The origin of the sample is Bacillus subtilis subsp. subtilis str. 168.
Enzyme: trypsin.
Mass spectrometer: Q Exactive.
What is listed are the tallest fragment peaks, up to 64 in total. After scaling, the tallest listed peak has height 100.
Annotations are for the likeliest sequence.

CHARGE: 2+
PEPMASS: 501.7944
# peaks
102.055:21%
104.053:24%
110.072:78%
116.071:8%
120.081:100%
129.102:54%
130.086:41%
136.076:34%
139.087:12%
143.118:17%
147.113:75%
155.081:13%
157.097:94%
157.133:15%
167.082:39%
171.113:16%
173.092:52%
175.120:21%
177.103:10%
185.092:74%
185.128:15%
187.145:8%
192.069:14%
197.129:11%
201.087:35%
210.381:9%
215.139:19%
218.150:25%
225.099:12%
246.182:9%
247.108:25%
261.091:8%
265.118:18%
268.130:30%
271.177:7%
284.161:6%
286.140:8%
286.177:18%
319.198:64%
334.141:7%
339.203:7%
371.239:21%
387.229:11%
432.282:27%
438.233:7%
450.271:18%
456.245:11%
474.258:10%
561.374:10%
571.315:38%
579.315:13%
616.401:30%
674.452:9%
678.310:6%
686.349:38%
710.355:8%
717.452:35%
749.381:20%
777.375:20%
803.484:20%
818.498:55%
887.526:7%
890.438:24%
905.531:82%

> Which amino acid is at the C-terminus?
Lysine [K].

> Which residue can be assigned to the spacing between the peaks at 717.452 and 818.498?
Subtraction gives 101.046, which matches the residue mass of threonine (T) (101.048).

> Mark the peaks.
129.10: y1-H2O | 130.09: y1-NH3 | 147.11: y1 | 155.08: int. TA-H2O | 157.10: a2 | 157.13: int. LA-CO | 167.08: b2-H2O | 173.09: int. TA | 185.09: b2 | 185.13: int. LA | 187.15: int. TL-CO | 197.13: int. TL-H2O | 215.14: int. TL | 218.15: y2 | 268.13: b3-H2O | 286.14: b3 | 286.18: int. TLA | 319.20: y3 | 432.28: y4 | 616.40: y6 | 717.45: y7 | 818.50: y8 | 887.53: y9-H2O | 905.53: y9

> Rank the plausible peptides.
PSTTLAITAK, 99%

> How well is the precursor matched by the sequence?
The error is -1.5 ppm relative to the theoretical m/z of 501.7951.

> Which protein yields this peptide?
Aspartate aminotransferase (aspB, P53001), residues 12 to 21.